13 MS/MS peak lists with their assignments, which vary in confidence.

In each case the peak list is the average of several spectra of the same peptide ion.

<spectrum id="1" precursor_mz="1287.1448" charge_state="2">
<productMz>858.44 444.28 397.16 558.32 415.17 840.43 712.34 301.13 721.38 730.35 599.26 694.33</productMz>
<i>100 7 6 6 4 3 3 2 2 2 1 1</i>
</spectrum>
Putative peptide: LEW(ox)LADIWWDDKKHYNPSLK - 20%; else LEWLADIWW(ox)DDKKHYNPSLK - 20%; else LEWLADIW(ox)WDDKKHYNPSLK - 20%; else LEWLADIWWDDKKH(ox)YNPSLK - 5%
Fragment annotation, assuming the first: 444.28 (y4) | 558.32 (y5) | 721.38 (y6) | 858.44 (y7) | 840.43 (y7-H2O) | 301.13 (int. HY) | 415.17 (int. HYN)

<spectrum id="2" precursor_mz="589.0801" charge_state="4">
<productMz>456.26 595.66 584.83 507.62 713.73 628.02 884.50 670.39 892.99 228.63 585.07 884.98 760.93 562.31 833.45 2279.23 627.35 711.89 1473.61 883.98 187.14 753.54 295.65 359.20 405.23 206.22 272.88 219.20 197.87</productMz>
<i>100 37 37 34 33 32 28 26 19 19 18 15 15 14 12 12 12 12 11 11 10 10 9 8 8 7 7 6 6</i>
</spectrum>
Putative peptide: TISKAKGQPREPQVYTLPPSR - 90%
Fragment annotation: 359.20 (y3) | 456.26 (y4) | 228.63 (y4++) | 670.39 (y6) | 833.45 (y7) | 713.73 (y19+++) | 760.93 (b14++) | 507.62 (b14+++) | 892.99 (b16++) | 595.66 (b16+++) | 883.98 (b16-H2O++) | 187.14 (a2) | 584.83 (prec-NH3++++) | 585.07 (prec-NH3++++ 13C)

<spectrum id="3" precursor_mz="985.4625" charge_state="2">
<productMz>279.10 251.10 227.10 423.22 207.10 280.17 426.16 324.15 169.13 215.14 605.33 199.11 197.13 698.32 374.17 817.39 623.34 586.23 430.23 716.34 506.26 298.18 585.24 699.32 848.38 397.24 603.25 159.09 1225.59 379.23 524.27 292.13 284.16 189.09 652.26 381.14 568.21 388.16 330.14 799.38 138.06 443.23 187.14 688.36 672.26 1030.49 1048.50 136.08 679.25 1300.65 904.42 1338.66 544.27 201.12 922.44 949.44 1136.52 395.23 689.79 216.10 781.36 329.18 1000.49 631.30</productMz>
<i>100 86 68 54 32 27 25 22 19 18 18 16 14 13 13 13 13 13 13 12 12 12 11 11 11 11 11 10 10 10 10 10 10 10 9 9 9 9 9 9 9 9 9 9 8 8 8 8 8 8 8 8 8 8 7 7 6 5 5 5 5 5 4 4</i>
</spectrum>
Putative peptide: DYFPEPVTVSWNSGALTS - 90%
Fragment annotation: 207.10 (y2) | 279.10 (b2) | 426.16 (b3) | 652.26 (b5) | 848.38 (b7) | 949.44 (b8) | 1048.50 (b9) | 189.09 (y2-H2O) | 430.23 (y5-H2O) | 631.30 (y7-H2O) | 817.39 (y8-H2O) | 904.42 (y9-H2O) | 1300.65 (y13-H2O) | 1030.49 (b9-H2O) | 251.10 (a2) | 216.10 (int. SGA) | 280.17 (int. PVT-H2O) | 298.18 (int. PVT) | 324.15 (int. PEP) | 329.18 (int. SGAL) | 330.14 (int. NSGA) | 374.17 (int. FPE) | 388.16 (int. SWN) | 397.24 (int. PVTV) | 423.22 (int. PEPV) | 524.27 (int. PEPVT) | 623.34 (int. PEPVTV) | 136.08 (imm(Y)) | 159.09 (imm(W))

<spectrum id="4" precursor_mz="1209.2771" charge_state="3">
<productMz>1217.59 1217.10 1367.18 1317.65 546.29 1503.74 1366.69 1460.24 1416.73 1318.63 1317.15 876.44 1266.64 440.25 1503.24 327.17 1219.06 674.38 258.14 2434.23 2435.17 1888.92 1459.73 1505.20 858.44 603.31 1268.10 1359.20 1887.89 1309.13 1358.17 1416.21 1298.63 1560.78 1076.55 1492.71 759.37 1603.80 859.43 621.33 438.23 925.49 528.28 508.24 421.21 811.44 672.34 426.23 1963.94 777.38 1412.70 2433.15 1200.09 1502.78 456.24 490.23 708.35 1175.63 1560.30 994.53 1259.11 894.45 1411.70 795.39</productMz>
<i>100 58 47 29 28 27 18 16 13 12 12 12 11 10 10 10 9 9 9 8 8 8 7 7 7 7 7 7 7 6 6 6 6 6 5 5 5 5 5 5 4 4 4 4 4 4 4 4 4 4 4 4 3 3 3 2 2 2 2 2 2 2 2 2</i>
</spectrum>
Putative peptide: SGLYSLSSVVTVPSSSLGTQTYIC(cam)NVNHKPSNTK - 90%
Fragment annotation: 546.29 (y5) | 674.38 (y6) | 811.44 (y7) | 925.49 (y8) | 1298.63 (y11) | 1411.70 (y12) | 2433.15 (y22) | 1217.10 (y22++) | 1266.64 (y23++) | 1317.15 (y24++) | 1366.69 (y25++) | 1416.21 (y26++) | 1459.73 (y27++) | 1503.24 (y28++) | 258.14 (b3) | 421.21 (b4) | 508.24 (b5) | 621.33 (b6) | 708.35 (b7) | 795.39 (b8) | 894.45 (b9) | 528.28 (y5-H2O) | 1887.89 (y16-NH3) | 1358.17 (y25-NH3++) | 490.23 (b5-H2O) | 603.31 (b6-H2O) | 777.38 (b8-H2O) | 876.44 (b9-H2O) | 1076.55 (b11-H2O) | 1175.63 (b12-H2O) | 1217.59 (y22++ 13C) | 1317.65 (y24++ 13C) | 1367.18 (y25++ 13C) | 1416.73 (y26++ 13C) | 1460.24 (y27++ 13C) | 1503.74 (y28++ 13C) | 1888.92 (y16-NH3 13C)

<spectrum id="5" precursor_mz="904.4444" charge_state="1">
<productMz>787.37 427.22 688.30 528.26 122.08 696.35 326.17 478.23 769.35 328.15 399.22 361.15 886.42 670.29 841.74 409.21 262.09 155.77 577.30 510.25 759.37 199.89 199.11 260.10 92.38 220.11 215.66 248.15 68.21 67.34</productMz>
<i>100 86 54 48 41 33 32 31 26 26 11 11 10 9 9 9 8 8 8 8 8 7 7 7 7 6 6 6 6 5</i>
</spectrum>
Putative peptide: TPEVTC(cam)VV - 99%
Fragment annotation: 478.23 (y4) | 577.30 (y5) | 199.11 (b2) | 328.15 (b3) | 427.22 (b4) | 528.26 (b5) | 688.30 (b6) | 787.37 (b7) | 409.21 (b4-H2O) | 510.25 (b5-H2O) | 670.29 (b6-H2O) | 769.35 (b7-H2O) | 399.22 (a4) | 759.37 (a7) | 886.42 (prec-H2O) | 260.10 (int. C(cam)V) | 262.09 (int. TC(cam)) | 326.17 (int. PEV) | 361.15 (int. VTC(cam))

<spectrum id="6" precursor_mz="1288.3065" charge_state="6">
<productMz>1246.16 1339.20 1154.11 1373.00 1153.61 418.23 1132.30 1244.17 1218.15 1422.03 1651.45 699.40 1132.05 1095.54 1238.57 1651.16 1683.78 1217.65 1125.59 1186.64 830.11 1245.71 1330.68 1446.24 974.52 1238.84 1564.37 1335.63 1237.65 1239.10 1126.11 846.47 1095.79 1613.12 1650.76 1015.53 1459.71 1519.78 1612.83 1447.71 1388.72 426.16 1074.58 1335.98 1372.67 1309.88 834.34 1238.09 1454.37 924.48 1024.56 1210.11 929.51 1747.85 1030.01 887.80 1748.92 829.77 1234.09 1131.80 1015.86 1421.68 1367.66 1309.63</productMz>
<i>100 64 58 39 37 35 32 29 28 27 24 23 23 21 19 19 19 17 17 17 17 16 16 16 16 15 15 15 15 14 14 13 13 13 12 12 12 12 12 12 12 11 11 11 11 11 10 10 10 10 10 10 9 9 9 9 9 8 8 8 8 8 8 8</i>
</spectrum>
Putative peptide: DRLTISKDTSKNQVVLKVTNMDPADTATYYC(cam)ARDMIFNFYFDVWGQGTTVTVSSASTKGPSVFPLAPSSK - 90%
Fragment annotation: 418.23 (y4) | 699.40 (y7) | 846.47 (y8) | 1186.64 (y12) | 974.52 (y20++) | 1074.58 (y22++) | 1153.61 (y24++) | 1217.65 (y25++) | 1246.16 (y26++) | 1339.20 (y27++) | 1388.72 (y28++) | 1446.24 (y29++) | 1519.78 (y30++) | 929.51 (b8) | 1244.17 (b22++) | 829.77 (b22+++) | 1372.67 (b36+++) | 1421.68 (b37+++) | 1459.71 (b38+++) | 1015.53 (y10-NH3) | 1237.65 (y26-NH3++) | 1330.68 (y27-NH3++) | 426.16 (int. YFD) | 830.11 (b22+++ 13C) | 1154.11 (y24++ 13C) | 1218.15 (y25++ 13C) | 1373.00 (b36+++ 13C) | 1422.03 (b37+++ 13C)

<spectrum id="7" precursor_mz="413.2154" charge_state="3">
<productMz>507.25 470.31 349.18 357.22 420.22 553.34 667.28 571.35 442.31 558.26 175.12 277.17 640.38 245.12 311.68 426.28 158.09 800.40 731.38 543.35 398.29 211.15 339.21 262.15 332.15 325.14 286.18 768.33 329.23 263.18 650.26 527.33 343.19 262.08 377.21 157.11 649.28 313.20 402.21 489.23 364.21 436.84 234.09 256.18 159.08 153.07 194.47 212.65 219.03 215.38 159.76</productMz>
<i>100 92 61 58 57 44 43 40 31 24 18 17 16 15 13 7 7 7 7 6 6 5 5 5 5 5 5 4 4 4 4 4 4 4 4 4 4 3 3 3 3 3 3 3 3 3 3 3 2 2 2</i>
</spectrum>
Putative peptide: RVTITC(cam)SASSR - 99%
Fragment annotation: 175.12 (y1) | 262.15 (y2) | 349.18 (y3) | 420.22 (y4) | 507.25 (y5) | 667.28 (y6) | 768.33 (y7) | 256.18 (b2) | 357.22 (b3) | 470.31 (b4) | 571.35 (b5) | 286.18 (b5++) | 731.38 (b6) | 157.11 (y1-H2O) | 158.09 (y1-NH3) | 245.12 (y2-NH3) | 332.15 (y3-NH3) | 402.21 (y4-H2O) | 489.23 (y5-H2O) | 649.28 (y6-H2O) | 650.26 (y6-NH3) | 325.14 (y6-H2O++) | 339.21 (b3-H2O) | 553.34 (b5-H2O) | 277.17 (b5-H2O++) | 800.40 (b7-H2O) | 329.23 (a3) | 442.31 (a4) | 543.35 (a5) | 159.08 (int. SA) | 234.09 (int. TC(cam)-CO) | 262.08 (int. TC(cam))

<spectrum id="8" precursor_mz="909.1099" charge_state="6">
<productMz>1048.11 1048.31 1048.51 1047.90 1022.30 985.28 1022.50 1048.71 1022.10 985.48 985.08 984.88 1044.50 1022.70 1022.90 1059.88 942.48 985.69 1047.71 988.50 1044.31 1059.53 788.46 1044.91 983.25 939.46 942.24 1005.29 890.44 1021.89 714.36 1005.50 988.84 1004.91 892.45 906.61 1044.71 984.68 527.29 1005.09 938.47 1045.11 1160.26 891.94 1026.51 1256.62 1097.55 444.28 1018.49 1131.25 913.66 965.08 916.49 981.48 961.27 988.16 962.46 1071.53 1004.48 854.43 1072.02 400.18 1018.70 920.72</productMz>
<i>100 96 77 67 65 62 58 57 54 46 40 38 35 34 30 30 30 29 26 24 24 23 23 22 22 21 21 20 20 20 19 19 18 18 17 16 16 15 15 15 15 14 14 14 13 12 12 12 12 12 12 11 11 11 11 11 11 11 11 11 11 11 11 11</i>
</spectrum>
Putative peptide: SQESVTEQDSKDSTYSLSSTLTLSKADYEKHKVYAC(cam)EVTHQGLSSPVTK - 60%
Fragment annotation: 444.28 (y4) | 788.46 (y8) | 527.29 (y10++) | 938.47 (y17++) | 714.36 (y19+++) | 854.43 (y22+++) | 988.16 (y26+++) | 1059.53 (y28+++) | 988.50 (y26+++ 13C) | 988.84 (y26+++ 13C2) | 1059.88 (y28+++ 13C)

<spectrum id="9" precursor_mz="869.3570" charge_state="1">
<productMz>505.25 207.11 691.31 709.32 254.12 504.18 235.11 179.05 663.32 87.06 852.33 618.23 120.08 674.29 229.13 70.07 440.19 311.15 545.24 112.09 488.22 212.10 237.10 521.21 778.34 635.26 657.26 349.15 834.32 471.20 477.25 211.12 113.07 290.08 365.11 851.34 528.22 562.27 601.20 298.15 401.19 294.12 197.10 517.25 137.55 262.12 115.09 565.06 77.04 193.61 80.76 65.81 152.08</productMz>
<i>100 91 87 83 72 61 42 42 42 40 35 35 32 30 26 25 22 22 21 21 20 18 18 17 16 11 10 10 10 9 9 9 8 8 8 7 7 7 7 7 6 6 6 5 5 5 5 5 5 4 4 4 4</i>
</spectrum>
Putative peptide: SFNRGEC(cam) - 99%
Fragment annotation: 179.05 (y1) | 365.11 (y3) | 521.21 (y4) | 635.26 (y5) | 235.11 (b2) | 349.15 (b3) | 505.25 (b4) | 562.27 (b5) | 691.31 (b6) | 290.08 (y2-H2O) | 504.18 (y4-NH3) | 618.23 (y5-NH3) | 488.22 (b4-NH3) | 545.24 (b5-NH3) | 674.29 (b6-NH3) | 207.11 (a2) | 477.25 (a4) | 663.32 (a6) | 851.34 (prec-H2O) | 852.33 (prec-NH3) | 262.12 (int. FN) | 87.06 (imm(N)) | 112.09 (imm(R-NH3)) | 120.08 (imm(F))

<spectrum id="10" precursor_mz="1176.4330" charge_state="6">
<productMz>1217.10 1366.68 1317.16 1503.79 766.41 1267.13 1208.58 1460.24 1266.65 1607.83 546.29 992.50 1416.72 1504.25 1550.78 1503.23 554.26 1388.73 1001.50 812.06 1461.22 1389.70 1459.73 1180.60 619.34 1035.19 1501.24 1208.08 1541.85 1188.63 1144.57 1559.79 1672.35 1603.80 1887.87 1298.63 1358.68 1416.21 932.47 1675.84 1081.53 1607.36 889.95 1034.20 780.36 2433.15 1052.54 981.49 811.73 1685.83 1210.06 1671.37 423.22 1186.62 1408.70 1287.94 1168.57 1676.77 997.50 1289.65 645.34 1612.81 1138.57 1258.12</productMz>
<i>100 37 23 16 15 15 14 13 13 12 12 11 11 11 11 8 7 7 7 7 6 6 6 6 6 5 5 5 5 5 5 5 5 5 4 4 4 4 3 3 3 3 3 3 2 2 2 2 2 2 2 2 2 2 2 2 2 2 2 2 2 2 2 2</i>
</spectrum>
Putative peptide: LVKDYFPEPVTVSWNSGALTSGVHTFPAVLQSSGLYSLSSVVTVPSSSLGTQTYIC(cam)NVNHKPSNTK - 90%
Fragment annotation: 546.29 (y5) | 1138.57 (y10) | 1298.63 (y11) | 1675.84 (y14) | 981.49 (y17++) | 1081.53 (y19++) | 1168.57 (y21++) | 2433.15 (y22) | 1217.10 (y22++) | 811.73 (y22+++) | 1266.65 (y23++) | 1317.16 (y24++) | 1366.68 (y25++) | 1416.21 (y26++) | 1459.73 (y27++) | 1503.23 (y28++) | 1559.79 (y29++) | 619.34 (b5) | 766.41 (b6) | 992.50 (b8) | 1188.63 (b10) | 1289.65 (b11) | 645.34 (b11++) | 1388.73 (b12) | 1052.54 (b19++) | 1501.24 (b28++) | 1550.78 (b29++) | 1034.20 (b29+++) | 1607.36 (b30++) | 1671.37 (b31++) | 1887.87 (y16-NH3) | 1208.08 (y22-H2O++) | 1208.58 (y22-NH3++) | 1258.12 (y23-NH3++) | 423.22 (b7-H2O++) | 1408.70 (b26-NH3++) | 554.26 (int. KDYF) | 812.06 (y22+++ 13C) | 1416.72 (y26++ 13C) | 1460.24 (y27++ 13C)

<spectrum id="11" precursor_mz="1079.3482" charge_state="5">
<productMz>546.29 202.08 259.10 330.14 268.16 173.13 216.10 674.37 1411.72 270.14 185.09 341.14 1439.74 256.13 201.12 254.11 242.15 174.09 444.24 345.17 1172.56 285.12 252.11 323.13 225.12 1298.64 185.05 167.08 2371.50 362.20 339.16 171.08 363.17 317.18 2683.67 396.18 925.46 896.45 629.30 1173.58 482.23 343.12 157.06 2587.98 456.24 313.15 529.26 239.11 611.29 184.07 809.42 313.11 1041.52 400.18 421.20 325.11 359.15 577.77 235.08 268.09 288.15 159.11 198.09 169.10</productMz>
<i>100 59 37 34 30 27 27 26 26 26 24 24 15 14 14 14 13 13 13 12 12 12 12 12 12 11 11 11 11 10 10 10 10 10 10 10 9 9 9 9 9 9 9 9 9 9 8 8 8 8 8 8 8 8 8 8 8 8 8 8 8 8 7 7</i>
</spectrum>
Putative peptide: NSGALTSGVHTFPAVLQSSGLYSLSSVVTVPSSSLGTQTYIC(cam)NVNHKPSNTK - 60%
Fragment annotation: 362.20 (y3) | 225.12 (y4++) | 546.29 (y5) | 674.37 (y6) | 925.46 (y8) | 1298.64 (y11) | 1411.72 (y12) | 202.08 (b2) | 259.10 (b3) | 330.14 (b4) | 1172.56 (b12) | 1439.74 (b15) | 345.17 (y3-NH3) | 529.26 (y5-NH3) | 184.07 (b2-H2O) | 185.05 (b2-NH3) | 313.11 (b4-NH3) | 577.77 (b12-H2O++) | 174.09 (a2) | 167.08 (int. PS-H2O) | 169.10 (int. PA) | 173.13 (int. SL-CO) | 185.09 (int. PS) | 198.09 (int. QS-H2O) | 201.12 (int. SL) | 216.10 (int. QS) | 239.11 (int. HT) | 242.15 (int. LQ) | 252.11 (int. NH) | 268.16 (int. PAV) | 270.14 (int. SLS-H2O) | 288.15 (int. SLS) | 359.15 (int. PSSS) | 400.18 (int. PSNT) | 421.20 (int. SGLY)

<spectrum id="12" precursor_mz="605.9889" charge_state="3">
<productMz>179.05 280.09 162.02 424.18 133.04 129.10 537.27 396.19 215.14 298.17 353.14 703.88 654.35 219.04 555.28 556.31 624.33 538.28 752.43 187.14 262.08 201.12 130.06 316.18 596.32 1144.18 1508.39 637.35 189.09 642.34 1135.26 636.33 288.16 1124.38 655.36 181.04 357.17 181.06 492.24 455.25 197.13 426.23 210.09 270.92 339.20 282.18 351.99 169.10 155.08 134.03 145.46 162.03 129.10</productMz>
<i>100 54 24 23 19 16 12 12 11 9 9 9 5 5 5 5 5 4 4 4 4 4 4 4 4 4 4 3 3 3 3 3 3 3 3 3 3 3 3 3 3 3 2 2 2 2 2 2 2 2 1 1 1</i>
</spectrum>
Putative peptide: ESGPALVKPTQTLTLTC(cam) - 90%
Fragment annotation: 179.05 (y1) | 280.09 (y2) | 555.28 (b6) | 654.35 (b7) | 262.08 (y2-H2O) | 353.14 (b4-H2O) | 424.18 (b5-H2O) | 537.27 (b6-H2O) | 636.33 (b7-H2O) | 596.32 (b12-H2O++) | 703.88 (b14-NH3++) | 189.09 (a2) | 155.08 (int. GP) | 169.10 (int. PA) | 187.14 (int. TL-CO) | 197.13 (int. TL-H2O) | 215.14 (int. TL) | 282.18 (int. PAL) | 298.17 (int. TLT-H2O) | 316.18 (int. TLT) | 339.20 (int. GPAL) | 133.04 (imm(C(cam))) | 538.28 (b6-H2O 13C) | 655.36 (b7 13C)

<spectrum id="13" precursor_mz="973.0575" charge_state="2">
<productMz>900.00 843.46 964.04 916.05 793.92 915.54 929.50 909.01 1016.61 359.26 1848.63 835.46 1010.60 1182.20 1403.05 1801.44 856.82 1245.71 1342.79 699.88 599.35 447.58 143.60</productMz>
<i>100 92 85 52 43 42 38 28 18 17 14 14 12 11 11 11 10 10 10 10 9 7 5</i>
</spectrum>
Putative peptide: DRLTISKDTSKNQVVLK - 90%
Fragment annotation: 359.26 (y3) | 1016.61 (y9) | 599.35 (b5) | 929.50 (b8) | 793.92 (b14++) | 843.46 (b15++) | 900.00 (b16++) | 964.04 (prec-H2O++)

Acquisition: Frag. method: HCD.